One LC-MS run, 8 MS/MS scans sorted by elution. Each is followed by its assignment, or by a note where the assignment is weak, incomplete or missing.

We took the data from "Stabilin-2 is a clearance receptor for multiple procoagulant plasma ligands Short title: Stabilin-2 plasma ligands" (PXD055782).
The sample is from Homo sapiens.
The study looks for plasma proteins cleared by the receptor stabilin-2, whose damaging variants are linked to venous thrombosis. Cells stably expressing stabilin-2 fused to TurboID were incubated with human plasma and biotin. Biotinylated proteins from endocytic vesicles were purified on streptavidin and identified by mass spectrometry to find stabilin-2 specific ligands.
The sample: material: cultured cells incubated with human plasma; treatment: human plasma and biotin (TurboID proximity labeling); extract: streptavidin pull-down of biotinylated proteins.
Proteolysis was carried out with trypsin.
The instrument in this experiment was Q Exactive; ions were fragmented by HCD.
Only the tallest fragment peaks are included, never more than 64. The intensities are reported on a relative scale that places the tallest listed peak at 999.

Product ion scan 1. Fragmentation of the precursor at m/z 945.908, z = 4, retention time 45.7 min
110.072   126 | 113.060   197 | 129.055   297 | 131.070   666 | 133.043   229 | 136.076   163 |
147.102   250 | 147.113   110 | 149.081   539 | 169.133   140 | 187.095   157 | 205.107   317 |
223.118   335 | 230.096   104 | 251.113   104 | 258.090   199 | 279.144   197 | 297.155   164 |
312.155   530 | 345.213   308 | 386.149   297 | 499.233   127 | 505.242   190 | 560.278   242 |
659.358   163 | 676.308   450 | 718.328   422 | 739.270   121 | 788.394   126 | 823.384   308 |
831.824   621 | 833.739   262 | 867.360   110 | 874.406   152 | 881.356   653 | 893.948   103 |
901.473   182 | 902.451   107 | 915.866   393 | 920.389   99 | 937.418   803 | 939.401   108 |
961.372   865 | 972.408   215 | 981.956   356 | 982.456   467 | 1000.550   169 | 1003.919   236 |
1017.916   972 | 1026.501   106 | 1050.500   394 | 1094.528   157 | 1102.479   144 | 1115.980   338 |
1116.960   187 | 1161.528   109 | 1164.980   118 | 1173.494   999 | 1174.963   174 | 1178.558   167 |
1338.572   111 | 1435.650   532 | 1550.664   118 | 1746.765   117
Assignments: nothing assigned
Candidates: not identified

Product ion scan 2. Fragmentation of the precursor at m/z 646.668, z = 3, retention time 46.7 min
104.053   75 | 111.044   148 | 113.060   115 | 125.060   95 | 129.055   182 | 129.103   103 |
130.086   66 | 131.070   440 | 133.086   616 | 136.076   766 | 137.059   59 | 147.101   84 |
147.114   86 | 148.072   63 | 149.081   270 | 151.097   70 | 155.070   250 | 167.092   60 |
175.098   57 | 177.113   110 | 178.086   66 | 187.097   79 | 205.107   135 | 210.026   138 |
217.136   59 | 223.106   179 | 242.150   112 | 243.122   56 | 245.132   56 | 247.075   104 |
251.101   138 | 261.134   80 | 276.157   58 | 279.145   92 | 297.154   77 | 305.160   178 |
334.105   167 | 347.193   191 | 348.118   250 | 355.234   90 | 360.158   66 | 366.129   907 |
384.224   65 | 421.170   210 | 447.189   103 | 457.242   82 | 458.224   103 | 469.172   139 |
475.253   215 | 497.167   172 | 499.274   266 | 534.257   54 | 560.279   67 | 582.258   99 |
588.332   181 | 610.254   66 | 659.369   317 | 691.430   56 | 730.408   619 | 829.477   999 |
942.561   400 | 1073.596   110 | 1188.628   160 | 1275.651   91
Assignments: 659.37 (b(7)+), 475.25 (y(4)+), 347.19 (y(3)+), 588.33 (y(5)+), 242.15 (b(5)-H2O++), 458.22 (y(4)-NH3+), 129.10 (y(1)-H2O+), 147.11 (y(1)+), 457.24 (y(4)-H2O+), 104.05 (Imm-M), 130.09 (y(1)-NH3+), 276.16 (y(2)+)
Candidates:
1. TIAKSGTKAC[Carbamidomethyl]MEALQAEK picked at isotope +1 (confidence 90%)

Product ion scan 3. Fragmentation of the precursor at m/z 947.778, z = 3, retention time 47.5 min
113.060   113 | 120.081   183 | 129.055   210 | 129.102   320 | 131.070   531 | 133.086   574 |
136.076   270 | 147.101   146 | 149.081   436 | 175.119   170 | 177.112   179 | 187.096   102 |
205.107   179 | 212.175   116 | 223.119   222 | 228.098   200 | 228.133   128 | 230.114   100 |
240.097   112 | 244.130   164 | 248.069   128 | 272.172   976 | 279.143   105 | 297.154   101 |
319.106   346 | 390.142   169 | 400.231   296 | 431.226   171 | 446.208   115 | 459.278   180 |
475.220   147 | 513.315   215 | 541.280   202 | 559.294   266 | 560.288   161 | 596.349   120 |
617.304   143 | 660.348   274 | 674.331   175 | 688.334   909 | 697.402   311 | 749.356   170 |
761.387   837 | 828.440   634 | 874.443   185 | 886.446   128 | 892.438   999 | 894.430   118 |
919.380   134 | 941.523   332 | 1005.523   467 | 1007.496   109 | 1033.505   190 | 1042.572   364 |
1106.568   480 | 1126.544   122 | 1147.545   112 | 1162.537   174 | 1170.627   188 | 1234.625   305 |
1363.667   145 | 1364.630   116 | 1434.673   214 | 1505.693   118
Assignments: 892.44 (y(7)+), 272.17 (y(2)+), 688.33 (b(6)+), 761.39 (y(6)+), 828.44 (y(7)-CH4SO+), 1106.57 (y(9)+), 1005.52 (y(8)+), 1042.57 (y(9)-CH4SO+), 941.52 (y(8)-CH4SO+), 697.40 (y(6)-CH4SO+), 1234.63 (y(10)+), 400.23 (y(3)+), 660.35 (y(5)+), 559.29 (b(5)+), 513.32 (y(4)+), 541.28 (b(5)-H2O+), 1033.51 (b(9)+), 1170.63 (y(10)-CH4SO+), 120.08 (Imm-F), 1162.54 (b(10)+), 175.12 (y(1)+), 244.13 (int. DK), 475.22 (int. EPTF), 1363.67 (y(11)+), 886.45 (b(8)+), 596.35 (y(5)-CH4SO+), 446.21 (b(4)+), 230.11 (int. QT)
Candidates:
1. AMDKLEPTFESNNEQTIMTM[Oxidation]LQPR picked at isotope +1 (confidence 70%)
2. AMDKLEPTFESNN[Deamidated]EQTIMTM[Oxidation]LQPR (confidence 15%)
3. AMDKLEPTFESN[Deamidated]NEQTIMTM[Oxidation]LQPR (confidence 10%)
The 1 Da shift has two readings: isotope or deamidation.

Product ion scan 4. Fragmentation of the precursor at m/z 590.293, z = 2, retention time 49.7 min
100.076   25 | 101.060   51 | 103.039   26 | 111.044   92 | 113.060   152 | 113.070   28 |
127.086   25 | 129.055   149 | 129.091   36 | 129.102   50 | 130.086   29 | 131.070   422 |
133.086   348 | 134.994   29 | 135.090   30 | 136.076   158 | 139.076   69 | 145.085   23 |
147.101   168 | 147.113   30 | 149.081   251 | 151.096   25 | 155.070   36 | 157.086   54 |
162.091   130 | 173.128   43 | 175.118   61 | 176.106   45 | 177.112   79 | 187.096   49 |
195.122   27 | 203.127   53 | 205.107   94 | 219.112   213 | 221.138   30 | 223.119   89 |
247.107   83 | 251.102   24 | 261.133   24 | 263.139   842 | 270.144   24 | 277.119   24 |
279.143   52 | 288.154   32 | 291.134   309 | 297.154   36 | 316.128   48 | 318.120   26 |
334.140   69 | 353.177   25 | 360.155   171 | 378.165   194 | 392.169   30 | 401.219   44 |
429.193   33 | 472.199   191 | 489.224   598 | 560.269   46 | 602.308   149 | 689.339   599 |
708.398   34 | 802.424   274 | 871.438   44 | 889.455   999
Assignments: 889.46 (y(8)+), 263.14 (a(2)+), 689.34 (y(6)+), 489.22 (y(4)+), 291.13 (b(2)+), 802.42 (y(7)+), 378.17 (b(3)+), 472.20 (y(4)-NH3+), 360.16 (b(3)-H2O+), 136.08 (Imm-Y), 602.31 (y(5)+), 175.12 (y(1)+), 560.27 (b(5)-H2O+), 871.44 (y(8)-H2O+), 288.15 (int. SLS), 392.17 (y(3)+), 318.12 (y(2)-NH3+), 100.08 (a(1)+), 251.10 (int. YS), 270.14 (int. SLS-H2O)
Candidates:
1. [Delta:H(2)C(2)]-TYSLSLPGC[Carbamidomethyl]R (confidence 75%)

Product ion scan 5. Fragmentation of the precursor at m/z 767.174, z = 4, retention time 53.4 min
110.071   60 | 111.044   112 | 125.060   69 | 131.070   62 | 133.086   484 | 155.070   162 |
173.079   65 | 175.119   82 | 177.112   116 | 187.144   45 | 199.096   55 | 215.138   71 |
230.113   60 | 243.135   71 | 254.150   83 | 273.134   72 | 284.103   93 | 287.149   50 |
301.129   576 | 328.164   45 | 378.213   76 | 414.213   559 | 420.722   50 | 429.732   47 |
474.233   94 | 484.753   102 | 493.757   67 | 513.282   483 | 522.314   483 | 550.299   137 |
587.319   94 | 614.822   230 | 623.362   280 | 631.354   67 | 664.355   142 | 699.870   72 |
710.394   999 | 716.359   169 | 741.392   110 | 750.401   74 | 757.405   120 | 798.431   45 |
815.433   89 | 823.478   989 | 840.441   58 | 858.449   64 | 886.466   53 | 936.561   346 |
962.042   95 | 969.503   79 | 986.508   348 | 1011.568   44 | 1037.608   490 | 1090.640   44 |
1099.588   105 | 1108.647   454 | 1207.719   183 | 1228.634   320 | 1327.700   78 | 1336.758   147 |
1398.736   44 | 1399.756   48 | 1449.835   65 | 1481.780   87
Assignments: nothing assigned
Candidates: no confident match

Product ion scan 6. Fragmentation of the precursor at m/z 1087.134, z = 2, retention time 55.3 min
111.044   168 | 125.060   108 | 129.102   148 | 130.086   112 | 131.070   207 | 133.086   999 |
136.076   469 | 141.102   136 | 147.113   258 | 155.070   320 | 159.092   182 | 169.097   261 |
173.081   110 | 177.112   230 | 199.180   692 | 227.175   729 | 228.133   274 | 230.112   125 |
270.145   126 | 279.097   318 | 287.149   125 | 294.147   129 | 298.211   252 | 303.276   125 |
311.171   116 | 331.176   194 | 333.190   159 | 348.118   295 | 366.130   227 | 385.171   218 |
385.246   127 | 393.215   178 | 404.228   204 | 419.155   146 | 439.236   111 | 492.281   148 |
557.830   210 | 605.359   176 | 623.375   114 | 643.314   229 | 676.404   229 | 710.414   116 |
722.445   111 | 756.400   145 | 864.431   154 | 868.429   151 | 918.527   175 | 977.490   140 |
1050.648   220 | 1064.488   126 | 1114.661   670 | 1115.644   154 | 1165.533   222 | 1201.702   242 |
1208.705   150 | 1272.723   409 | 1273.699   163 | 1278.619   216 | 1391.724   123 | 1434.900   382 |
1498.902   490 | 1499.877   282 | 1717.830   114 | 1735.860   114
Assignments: 1114.66 (y(10)+), 1498.90 (y(14)+), 1272.72 (y(12)+), 147.11 (y(1)+), 298.21 (int. ILA), 1201.70 (y(11)+), 676.40 (y(6)+), 1050.65 (y(10)-CH4SO+), 557.83 (y(10)++), 393.22 (y(3)+), 605.36 (y(5)+), 918.53 (y(8)+), 129.10 (y(1)-H2O+), 492.28 (y(4)+), 294.15 (y(2)+), 385.25 (int. ILAS), 623.38 (int. PVELAL), 130.09 (y(1)-NH3+)
Candidates:
1. FQTAARILASPVELALVVM[Oxidation]K (confidence 90%)

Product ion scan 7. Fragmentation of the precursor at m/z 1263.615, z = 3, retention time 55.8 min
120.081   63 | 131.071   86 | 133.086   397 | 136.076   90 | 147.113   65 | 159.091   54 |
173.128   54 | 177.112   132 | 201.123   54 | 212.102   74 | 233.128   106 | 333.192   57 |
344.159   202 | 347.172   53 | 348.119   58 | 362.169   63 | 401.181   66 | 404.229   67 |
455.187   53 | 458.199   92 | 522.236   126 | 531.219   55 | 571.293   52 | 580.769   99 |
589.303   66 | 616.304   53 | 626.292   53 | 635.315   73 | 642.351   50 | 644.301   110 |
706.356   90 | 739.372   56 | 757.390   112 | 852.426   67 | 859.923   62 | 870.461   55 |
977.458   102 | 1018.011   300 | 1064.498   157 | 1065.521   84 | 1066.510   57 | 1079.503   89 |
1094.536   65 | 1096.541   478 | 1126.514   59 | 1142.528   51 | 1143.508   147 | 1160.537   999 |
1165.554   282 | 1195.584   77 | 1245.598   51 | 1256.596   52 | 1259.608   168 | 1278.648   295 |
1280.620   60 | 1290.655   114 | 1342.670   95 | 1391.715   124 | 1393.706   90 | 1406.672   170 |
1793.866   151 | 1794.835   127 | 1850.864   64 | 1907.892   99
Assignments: 1160.54 (y(10)+), 1096.54 (y(10)-CH4SO+), 1278.65 (b(12)+), 344.16 (int. PYT-H2O), 1406.67 (y(12)+), 1259.61 (y(11)+), 1793.87 (b(17)+), 1143.51 (y(10)-NH3+), 522.24 (y(4)+), 580.77 (y(10)++), 1907.89 (b(19)+), 1342.67 (y(12)-CH4SO+), 136.08 (Imm-Y), 706.36 (y(6)+), 1393.71 (b(13)+), 212.10 (int. PN), 635.32 (y(5)+), 147.11 (y(1)+), 1094.54 (b(10)+), 1850.86 (b(18)+), 120.08 (Imm-F), 362.17 (int. PYT), 1126.51 (b(22)-NH3++), 173.13 (a(2)+), 201.12 (b(2)+), 455.19 (int. PNNE), 1256.60 (b(24)-NH3++), 1142.53 (y(10)-H2O+)
Candidates:
1. SLLEETNLGHALDEDGVGGPYTIFVPNNEALNNM[Oxidation]K picked at isotope +1 (confidence 90%)

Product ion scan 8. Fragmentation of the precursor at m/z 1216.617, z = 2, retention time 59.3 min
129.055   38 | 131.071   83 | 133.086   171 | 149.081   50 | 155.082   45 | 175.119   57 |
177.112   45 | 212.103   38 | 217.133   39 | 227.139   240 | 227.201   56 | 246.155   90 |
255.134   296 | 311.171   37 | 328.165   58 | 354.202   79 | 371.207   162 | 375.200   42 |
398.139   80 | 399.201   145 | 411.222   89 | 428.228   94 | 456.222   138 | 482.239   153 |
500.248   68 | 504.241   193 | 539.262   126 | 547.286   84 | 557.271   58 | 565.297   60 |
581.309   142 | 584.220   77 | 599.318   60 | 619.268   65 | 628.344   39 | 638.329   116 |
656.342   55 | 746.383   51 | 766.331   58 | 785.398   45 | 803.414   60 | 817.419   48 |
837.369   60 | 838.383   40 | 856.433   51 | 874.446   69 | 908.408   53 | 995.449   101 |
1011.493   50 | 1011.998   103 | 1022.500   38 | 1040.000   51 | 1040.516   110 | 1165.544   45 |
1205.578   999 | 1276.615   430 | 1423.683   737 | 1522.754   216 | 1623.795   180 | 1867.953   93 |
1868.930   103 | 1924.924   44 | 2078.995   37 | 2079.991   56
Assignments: 1205.58 (y(11)+), 1423.68 (y(13)+), 1276.62 (y(12)+), 255.13 (b(2)+), 227.14 (a(2)+), 1522.75 (y(14)+), 504.24 (y(4)+), 1623.80 (y(15)+), 399.20 (int. PGPF), 1012.00 (y(19)++ isotope), 995.45 (y(9)+), 246.16 (y(2)+), 411.22 (b(4)+), 547.29 (b(6)-H2O+), 354.20 (b(3)+), 500.25 (int. PGPFT), 619.27 (y(5)+), 599.32 (int. PGPFTV), 565.30 (b(6)+), 837.37 (y(7)+), 766.33 (y(6)+), 175.12 (y(1)+), 2079.99 (y(20)+ isotope), 908.41 (y(8)+), 1040.00 (y(20)++), 1011.49 (y(19)++), 155.08 (int. GP), 1924.92 (y(18)+), 375.20 (y(3)+), 212.10 (int. GPG), 2079.00 (y(20)+), 311.17 (int. VGPG)
Candidates:
1. [Delta:H(2)C(2)]-DLVGPGPFTVFAPLSAAFDEEAR (confidence 80%)